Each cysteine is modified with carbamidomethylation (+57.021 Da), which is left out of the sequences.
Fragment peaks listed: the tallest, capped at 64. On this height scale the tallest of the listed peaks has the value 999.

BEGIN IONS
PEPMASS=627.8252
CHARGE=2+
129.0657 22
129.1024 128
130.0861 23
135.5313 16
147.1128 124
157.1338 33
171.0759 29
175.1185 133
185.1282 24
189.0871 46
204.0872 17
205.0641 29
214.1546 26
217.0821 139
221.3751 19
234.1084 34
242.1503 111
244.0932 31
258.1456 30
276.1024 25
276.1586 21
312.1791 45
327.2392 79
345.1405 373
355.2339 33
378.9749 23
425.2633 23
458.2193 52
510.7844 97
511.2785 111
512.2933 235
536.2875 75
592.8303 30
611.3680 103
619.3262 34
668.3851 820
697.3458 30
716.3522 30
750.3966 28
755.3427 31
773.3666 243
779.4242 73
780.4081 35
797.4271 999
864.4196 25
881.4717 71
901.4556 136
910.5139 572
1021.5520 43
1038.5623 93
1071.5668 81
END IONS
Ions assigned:
ion	m/z
y1	175.12
a2	189.09
internal QL-CO	214.15
b2	217.08
internal QL	242.15
internal DQ	244.09
y2	312.18
b3	345.14
y3	425.26
b4	458.22
y9-H2O²⁺	510.78
y9-NH3²⁺	511.28
y4	512.29
y5	611.37
y6	668.39
y7-H2O	779.42
y7-NH3	780.41
y7	797.43
y8	910.51
y9-NH3	1021.55
y9	1038.56
Proposed peptide: TDQLEGVSLHR (almost certain, 99%)
PTMs: none
Mass error: -0.5 ppm
Matched intensity: 73%
Bond coverage: 9 of 10
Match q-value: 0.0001
Protein's organism: Trichoplusia ni

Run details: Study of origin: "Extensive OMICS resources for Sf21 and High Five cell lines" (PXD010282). Organisms in this study: Spodoptera frugiperda and Trichoplusia ni. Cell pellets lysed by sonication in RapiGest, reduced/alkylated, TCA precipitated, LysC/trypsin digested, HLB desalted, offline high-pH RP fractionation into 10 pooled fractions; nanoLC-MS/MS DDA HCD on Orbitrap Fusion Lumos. Sample details: strain: High Five; material: cells; extract: tryptic peptides, high pH reversed-phase prefractionated; method: MaxQuant Andromeda peak list, HCD FTMS. enzyme=trypsin. Charge deconvolution was applied to those fragments whose charge was readable.